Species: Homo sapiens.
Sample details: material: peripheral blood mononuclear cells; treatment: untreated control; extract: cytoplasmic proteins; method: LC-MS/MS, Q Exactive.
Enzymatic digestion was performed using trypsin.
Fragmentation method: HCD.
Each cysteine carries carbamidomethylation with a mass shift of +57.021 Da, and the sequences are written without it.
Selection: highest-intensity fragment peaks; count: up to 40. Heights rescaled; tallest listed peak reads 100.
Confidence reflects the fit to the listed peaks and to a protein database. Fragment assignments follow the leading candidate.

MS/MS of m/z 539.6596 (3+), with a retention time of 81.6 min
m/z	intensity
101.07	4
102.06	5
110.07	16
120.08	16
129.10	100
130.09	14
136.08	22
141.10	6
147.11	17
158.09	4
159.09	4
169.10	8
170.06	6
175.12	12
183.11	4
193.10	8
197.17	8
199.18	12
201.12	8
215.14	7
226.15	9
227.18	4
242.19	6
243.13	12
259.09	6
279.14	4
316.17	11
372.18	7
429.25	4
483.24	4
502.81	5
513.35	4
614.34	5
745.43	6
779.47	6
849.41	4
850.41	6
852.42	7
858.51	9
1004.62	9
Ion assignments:
y1 147.11
y6 779.47
y8 1004.62
y8++ 502.81
b2 242.19
y1-H2O 129.10
y1-NH3 130.09
b4-NH3 483.24
b10-NH3++ 614.34
LEE internal 372.18
PKYKDL internal 745.43
imm E 102.06
imm Y 136.08
Call: KLEEIPKYKDLLK
Probability correct: 90%
Mods: none
Chemical formula: C76H129N17O21
Calculated mass: 1615.9549 Da
Mass error: +1.3 ppm
Intensity explained: 51%
Bond coverage: 4 of 12
Stretches of unproven order: K1-L2, E3-I5, P6-K7, Y8-L12